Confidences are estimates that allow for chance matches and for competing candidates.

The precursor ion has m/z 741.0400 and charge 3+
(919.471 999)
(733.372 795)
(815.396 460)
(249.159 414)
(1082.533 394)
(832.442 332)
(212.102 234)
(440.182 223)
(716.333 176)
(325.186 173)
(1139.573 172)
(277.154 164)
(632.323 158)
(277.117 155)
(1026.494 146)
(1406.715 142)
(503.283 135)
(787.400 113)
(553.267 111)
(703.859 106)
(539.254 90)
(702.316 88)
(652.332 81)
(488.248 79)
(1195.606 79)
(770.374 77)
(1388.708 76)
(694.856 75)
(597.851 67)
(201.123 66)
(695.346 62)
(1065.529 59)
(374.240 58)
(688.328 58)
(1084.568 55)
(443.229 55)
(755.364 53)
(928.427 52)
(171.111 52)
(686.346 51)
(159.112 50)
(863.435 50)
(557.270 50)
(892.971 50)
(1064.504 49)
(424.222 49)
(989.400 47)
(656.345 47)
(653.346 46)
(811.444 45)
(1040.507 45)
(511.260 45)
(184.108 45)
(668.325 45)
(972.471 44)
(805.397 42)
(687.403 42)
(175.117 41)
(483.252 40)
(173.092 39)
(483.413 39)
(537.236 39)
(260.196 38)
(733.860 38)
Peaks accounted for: internal PN-CO 184.108; internal VT 201.123; internal PN 212.102; a_2 249.159; y_2 260.196; internal FE 277.117; b_2 277.154; internal PNL 325.186; y_3 374.240; b_3 424.222; internal FEY 440.182; internal PNLY 488.248; y_4 503.283; b_4 553.267; y_5 632.323; a_5 688.328; y_12-H2O++ 694.856; y_12-NH3++ 695.346; y_12++ 703.859; b_5 716.333; y_6 733.372; a_6 787.400; b_6 815.396; y_7 832.442; y_8 919.471; b_8 1026.494; y_9 1082.533; b_9 1139.573; y_10 1195.606; y_12-H2O 1388.708; y_12 1406.715
Candidate: YIFEYVPNLYSVTEENLK (0.99)
Mods: none
Chemical formula: C105H153N21O32
Monoisotopic mass: 2220.0991 Da
Source protein: Glutamate synthase-related protein (WMQ36_09415, A0ABV1D7V6)
Location: 225-242
Protein's organism: Enterocloster hominis
Observed mass: 2220.098 Da
Residues whose order the peaks leave open: Y1-I2, P7-N8, L17-K18

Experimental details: Study of urolithin metabolism by gut Enterocloster species. Cultures of E. asparagiformis, E. citroniae and E. pacaense were treated with urolithin M6 or DMSO vehicle, and untargeted proteomics was used to find proteins induced by the urolithin, leading to a 10-hydroxy urolithin dehydroxylase operon (uxd). Conditions of this sample: material: cell lysate; treatment: vehicle (DMSO); time: 4 h. Digestion was done with trypsin. Which instrument? Orbitrap Fusion.